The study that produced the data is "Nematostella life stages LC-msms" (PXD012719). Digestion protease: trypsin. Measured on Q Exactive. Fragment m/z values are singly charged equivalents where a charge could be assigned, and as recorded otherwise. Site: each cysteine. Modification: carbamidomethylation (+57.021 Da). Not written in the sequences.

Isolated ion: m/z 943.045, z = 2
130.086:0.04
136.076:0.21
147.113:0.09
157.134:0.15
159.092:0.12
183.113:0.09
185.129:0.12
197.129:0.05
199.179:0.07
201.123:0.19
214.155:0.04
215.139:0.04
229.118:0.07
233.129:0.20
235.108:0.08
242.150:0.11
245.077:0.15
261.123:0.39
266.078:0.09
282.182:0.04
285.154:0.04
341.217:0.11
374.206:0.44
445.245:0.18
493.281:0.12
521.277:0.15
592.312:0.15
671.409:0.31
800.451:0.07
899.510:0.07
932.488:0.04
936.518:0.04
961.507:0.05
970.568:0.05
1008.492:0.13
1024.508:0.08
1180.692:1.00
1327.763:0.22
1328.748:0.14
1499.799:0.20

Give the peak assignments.
ion	m/z
y1 +K	147.113
y6	671.409
y7 +E	800.451
y11	1180.692
y12 +F	1327.763
b2 +AI	185.129
b3 +P	282.182
b4 +Y	445.245
y1-NH3	130.086
a2	157.134
int(SL-H2O)	183.113
int(SL)	201.123
int(VE)	229.118
int(PY-CO)	233.129
int(PY)	261.123
int(LNL)	341.217
int(IPY)	374.206
int(PYLF)	521.277
imm(Y)	136.076

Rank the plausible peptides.
1. AIPYLFPLAVEPSLNLK: almost certain

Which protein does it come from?
Protein kinase domain-containing protein (NEMVEDRAFT_v1g100135, A7S0J5), residues 557 to 573.

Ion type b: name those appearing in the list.
b2, b3 and b4.

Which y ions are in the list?
y1, y6, y7, y11 and y12.

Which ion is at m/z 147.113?
m/z 147.113 is identified as y1, representing the last residue (K), charge 1+.